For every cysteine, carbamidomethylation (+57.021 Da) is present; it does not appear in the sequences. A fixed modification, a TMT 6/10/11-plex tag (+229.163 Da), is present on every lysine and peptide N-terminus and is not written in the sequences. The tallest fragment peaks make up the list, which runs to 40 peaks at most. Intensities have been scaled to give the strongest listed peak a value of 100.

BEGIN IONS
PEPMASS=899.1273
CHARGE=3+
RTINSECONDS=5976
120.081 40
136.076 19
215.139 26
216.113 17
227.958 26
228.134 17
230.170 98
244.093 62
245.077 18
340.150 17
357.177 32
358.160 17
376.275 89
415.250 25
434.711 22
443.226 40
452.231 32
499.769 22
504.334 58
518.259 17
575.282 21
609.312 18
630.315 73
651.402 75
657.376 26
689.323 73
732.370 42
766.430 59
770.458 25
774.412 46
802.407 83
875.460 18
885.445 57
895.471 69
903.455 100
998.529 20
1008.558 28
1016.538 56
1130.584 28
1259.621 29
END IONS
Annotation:
mz,ion
376.275,y1 +K
504.334,y2 +Q
651.402,y3 +F
766.430,y4 +D
895.471,y5 +E
1008.558,y6 +L
415.250,b2 +GQ
575.282,b3 +C
689.323,b4 +N
802.407,b5 +L
903.455,b6 +T
1016.538,b7 +I
1130.584,b8 +N
1259.621,b9 +E
885.445,b6-H2O
998.529,b7-H2O
774.412,a5
875.460,a6
215.139,int LT
228.134,int NL
244.093,int NE
245.077,int ED
340.150,int LED-H2O
357.177,int INE
358.160,int LED
120.081,imm F
230.170,intact tag
First choice: GQCNLTINELEDALEDFQK 0.99
Modifications: only the fixed ones
Molecular formula: C110[13C]8H189N27[15N]2O40S
Precursor mass error: +0.9 ppm
Bonds covered: 14 of 18
Protein: FK506-binding protein 59 (Fkbp59, Q9VL78)
Protein positions: 338-356
Taxon: Drosophila melanogaster
Stretches of unproven order: G1-Q2, L10-A13

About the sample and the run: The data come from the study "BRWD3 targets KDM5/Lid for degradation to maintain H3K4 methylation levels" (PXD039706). The sample was sourced from Drosophila melanogaster. Recorded for this sample: material: embryos; time: 18-24 h after egg laying; extract: anti-HA immunoprecipitation; mixed conditions: BRWD3-HA IP and Oregon-R control IP, 3 replicates each. Proteolytic enzyme: trypsin. MS2 spectra: HCD, acquired on Orbitrap Fusion.